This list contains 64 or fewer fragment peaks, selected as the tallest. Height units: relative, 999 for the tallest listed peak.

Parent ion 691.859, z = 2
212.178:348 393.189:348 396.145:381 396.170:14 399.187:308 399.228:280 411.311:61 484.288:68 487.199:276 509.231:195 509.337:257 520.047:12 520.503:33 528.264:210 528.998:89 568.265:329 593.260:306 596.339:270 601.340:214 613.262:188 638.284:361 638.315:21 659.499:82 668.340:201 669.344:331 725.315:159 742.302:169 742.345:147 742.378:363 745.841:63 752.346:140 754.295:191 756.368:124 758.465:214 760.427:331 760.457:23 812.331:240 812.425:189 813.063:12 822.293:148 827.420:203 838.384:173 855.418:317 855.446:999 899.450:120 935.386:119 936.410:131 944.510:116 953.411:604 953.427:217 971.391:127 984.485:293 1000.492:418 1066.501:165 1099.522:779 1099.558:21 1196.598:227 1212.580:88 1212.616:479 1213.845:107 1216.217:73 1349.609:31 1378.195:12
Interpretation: (cam)-ILDEIEEHSIK, likely
Marked peaks: 484.288: y4; 742.378: y6; 855.446: y7; 984.485: y8; 1099.522: y9; 1212.616: y10; 399.228: b3; 528.264: b4; 899.450: b7

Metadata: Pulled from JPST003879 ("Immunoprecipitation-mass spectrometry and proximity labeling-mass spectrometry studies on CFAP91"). Sample species: Mus musculus. The study asks which proteins interact with or lie close to the radial spoke 3 protein CFAP91 in mouse testis and sperm. Testis lysates from wild-type mice and from Cfap91 knockout mice rescued with a CFAP91-BioID2-3xFLAG transgene were immunoprecipitated with anti-FLAG. Sperm from the same genotypes were biotin-labelled and streptavidin pull-downs were analysed by LC-MS/MS. The sample: method: nanoLC-MS/MS, timsTOF Pro. Enzymatic digestion was performed using trypsin.